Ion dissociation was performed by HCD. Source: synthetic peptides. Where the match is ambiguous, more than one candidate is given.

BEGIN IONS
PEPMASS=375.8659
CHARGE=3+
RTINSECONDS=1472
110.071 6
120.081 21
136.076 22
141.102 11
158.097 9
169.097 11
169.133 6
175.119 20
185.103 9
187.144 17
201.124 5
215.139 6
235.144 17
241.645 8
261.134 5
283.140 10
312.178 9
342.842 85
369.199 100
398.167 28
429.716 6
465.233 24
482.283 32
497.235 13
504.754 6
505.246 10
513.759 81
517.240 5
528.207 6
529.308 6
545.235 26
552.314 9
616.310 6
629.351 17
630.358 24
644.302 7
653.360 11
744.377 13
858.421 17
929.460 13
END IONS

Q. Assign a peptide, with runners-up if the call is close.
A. VPANDFIGHR [99%]

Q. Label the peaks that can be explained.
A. 175.119 -> y1+; 312.178 -> y2+; 369.199 -> y3+; 185.103 -> y3++; 482.283 -> y4+; 241.645 -> y4++; 629.351 -> y5+; 744.377 -> y6+; 858.421 -> y7+; 429.716 -> y7++; 929.460 -> y8+; 465.233 -> y8++; 513.759 -> y9++; 342.842 -> y9+++; 497.235 -> b5+; 644.302 -> b6+; 504.754 -> y9-H2O++; 505.246 -> y9-NH3++; 169.133 -> a2+; 616.310 -> a6+; 141.102 -> int. PA-CO; 169.097 -> int. PA; 283.140 -> int. PAN; 398.167 -> int. PAND; 545.235 -> int. PANDF; 110.071 -> immonium H; 120.081 -> immonium F